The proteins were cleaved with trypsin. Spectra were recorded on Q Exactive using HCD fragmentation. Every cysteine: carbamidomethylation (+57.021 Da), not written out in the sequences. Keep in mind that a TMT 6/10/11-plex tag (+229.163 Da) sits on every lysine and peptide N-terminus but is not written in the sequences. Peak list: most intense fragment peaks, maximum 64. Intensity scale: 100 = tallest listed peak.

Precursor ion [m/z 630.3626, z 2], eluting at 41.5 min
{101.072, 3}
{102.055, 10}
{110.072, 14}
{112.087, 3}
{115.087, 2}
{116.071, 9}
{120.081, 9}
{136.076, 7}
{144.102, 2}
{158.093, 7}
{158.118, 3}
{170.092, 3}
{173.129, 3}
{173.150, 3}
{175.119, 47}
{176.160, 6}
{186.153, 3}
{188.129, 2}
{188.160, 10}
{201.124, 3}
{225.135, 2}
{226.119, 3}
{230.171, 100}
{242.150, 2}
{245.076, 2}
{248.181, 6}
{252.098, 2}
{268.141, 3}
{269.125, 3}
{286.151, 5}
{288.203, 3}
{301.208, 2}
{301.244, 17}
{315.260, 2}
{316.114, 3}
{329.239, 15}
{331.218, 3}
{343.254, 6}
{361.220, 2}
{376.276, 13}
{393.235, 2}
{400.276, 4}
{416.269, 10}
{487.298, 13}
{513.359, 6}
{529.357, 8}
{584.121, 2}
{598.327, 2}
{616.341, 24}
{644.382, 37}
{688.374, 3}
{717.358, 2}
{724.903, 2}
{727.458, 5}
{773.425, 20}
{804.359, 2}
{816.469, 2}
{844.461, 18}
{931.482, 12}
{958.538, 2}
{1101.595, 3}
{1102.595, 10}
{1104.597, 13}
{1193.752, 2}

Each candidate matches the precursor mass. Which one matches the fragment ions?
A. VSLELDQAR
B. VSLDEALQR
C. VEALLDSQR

B
For the b and y ions, the match counts are 6 for A, 10 for B and 3 for C.

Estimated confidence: very high
Matched peaks:
ion	m/z
immonium Q	101.07
immonium E	102.06
immonium R-NH3	112.09
y1-NH3	158.09
internal SL-CO	173.13
y1	175.12
internal SL	201.12
cleaved tag	230.17
internal LQ	242.15
internal DE	245.08
y2-NH3	286.15
a1	301.24
internal DEA	316.11
b1	329.24
b2	416.27
y4	487.30
b3	529.36
y5-H2O	598.33
y5	616.34
b4	644.38
b5	773.43
a6	816.47
b6	844.46
y8	931.48